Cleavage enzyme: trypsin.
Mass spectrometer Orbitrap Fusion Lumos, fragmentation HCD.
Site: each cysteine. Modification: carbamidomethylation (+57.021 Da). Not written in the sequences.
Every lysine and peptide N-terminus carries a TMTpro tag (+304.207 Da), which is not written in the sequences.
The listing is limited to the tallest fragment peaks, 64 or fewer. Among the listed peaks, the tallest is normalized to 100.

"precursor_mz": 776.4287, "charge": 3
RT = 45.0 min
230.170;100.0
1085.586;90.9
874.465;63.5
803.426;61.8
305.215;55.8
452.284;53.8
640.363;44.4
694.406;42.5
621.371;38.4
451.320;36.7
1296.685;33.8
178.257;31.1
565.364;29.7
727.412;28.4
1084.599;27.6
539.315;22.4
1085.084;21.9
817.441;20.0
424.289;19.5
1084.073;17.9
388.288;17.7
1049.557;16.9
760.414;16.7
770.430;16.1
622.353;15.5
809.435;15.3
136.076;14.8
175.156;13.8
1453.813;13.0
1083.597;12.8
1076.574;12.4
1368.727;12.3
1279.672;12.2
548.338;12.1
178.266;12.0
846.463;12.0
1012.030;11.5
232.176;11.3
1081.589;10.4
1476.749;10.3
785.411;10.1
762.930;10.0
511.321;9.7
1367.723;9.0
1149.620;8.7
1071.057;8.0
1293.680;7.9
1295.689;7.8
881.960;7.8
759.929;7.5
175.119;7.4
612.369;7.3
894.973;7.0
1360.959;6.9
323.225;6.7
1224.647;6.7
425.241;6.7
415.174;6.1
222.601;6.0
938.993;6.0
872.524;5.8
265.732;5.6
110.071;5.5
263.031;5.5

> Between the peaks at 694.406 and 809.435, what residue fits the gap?
Peak-to-peak difference 115.029; matches aspartate (D), residue mass 115.027.

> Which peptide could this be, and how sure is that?
  FSTYAPDKDENK (0.99)

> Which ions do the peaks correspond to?
b5 (874.47), b4 (803.43), cleaved tag (305.22), b1 (452.28), b3 (640.36), y3 (694.41), y5(2+) (621.37), y1 (451.32), y2 (565.36), y7(2+) (727.41), b2 (539.32), b9(2+) (817.44), a1 (424.29), internal PDKD (760.41), prec-18(3+) (770.43), b3-18 (622.35), y4 (809.44), imm Y (136.08), y7 (1453.81), y2-17 (548.34), a5 (846.46), b4-18 (785.41), y8(2+) (762.93), a2 (511.32), b10(2+) (881.96), b8(2+) (759.93), a3 (612.37)

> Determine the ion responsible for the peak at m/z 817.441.
m/z 817.441 is b9(2+): the first 9 residues (FSTYAPDKD), charge 2+.

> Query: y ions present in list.
y1, y2, y3, y4, y5, y7 and y8.

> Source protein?
Zinc finger CCCH domain-containing protein 15 (Zc3h15, Q3TIV5), residues 355 to 366.